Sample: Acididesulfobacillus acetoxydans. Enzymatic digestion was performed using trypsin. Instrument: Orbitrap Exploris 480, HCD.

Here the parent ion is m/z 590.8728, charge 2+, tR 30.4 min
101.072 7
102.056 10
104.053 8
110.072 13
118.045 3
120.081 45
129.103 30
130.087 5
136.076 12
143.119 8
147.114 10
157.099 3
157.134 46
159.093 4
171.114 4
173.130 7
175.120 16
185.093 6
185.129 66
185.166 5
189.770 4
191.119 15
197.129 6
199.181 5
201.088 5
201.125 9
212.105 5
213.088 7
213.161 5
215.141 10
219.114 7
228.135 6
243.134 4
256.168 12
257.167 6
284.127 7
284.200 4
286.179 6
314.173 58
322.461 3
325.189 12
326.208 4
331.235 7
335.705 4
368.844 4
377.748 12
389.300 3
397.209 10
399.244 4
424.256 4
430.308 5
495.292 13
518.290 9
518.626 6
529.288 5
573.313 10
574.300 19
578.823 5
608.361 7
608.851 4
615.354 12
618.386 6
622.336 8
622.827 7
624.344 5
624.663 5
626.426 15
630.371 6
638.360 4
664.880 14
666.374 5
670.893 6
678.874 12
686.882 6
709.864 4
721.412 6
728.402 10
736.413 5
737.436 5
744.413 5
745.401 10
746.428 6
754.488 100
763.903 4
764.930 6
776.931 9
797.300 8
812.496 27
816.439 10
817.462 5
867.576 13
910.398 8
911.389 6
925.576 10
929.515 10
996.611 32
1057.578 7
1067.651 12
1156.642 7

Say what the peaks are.
- 147.114: y(1)
- 331.235: y(3)
- 430.308: y(4)
- 754.488: y(7)
- 377.748: y(7)²⁺
- 867.576: y(8)
- 996.611: y(9)
- 1067.651: y(10)
- 185.129: b(2)
- 314.173: b(3)
- 638.360: b(6)
- 129.103: y(1)-H2O
- 130.087: y(1)-NH3
- 157.134: a(2)
- 286.179: a(3)
- 284.200: IVA internal
- 325.189: IPN internal
- 424.256: PNIV internal
- 495.292: PNIVA internal
- 102.056: E immonium

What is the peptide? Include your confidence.
LAEIPNIVALK
Posterior probability: 99%
Probable co-eluting peptide: FAPDALVQLADQARQK/3 at m/z 590.99, with b(2) 219.114, y(5) 630.371, y(6) 745.401, y(7) 816.439, y(9) 1057.578